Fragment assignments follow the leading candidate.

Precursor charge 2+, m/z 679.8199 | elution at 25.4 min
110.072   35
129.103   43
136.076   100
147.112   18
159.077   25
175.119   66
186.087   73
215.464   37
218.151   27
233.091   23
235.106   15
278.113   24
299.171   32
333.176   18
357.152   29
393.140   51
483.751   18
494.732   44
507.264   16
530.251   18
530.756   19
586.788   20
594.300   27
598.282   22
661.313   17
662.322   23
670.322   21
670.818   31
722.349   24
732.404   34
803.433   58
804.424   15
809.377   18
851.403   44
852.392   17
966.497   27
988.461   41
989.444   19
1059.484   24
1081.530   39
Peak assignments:
- immonium Y, 136.076
- y1, 175.119
- b2, 278.113
- b3, 393.140
- y8(2+), 483.751
- y10(2+), 598.282
- precursor-18(2+), 670.818
- y6, 732.404
- y7, 803.433
- y8, 966.497
- y9, 1081.530
Peptide: YNDYATNVKDR
How sure: firm
Modified residues: none; Molecular formula: C58H87N17O21; Calculated mass: 1357.6262 Da; Precursor error: -0.7 ppm; Intensity explained: 38%; Bonds covered: 6 of 10; Species: Ectocarpus siliculosus; Order taken from the database: T6-D10

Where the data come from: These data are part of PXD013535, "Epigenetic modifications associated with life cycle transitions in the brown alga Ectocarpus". The sample under study is from Ectocarpus siliculosus. The sample: strain: Ec32; material: histones from isolated nuclei; extract: acid-extracted histones, SDS-PAGE gel band, protease digest. The protease here was trypsin. How were the spectra acquired? On Q Exactive HF-X, using HCD.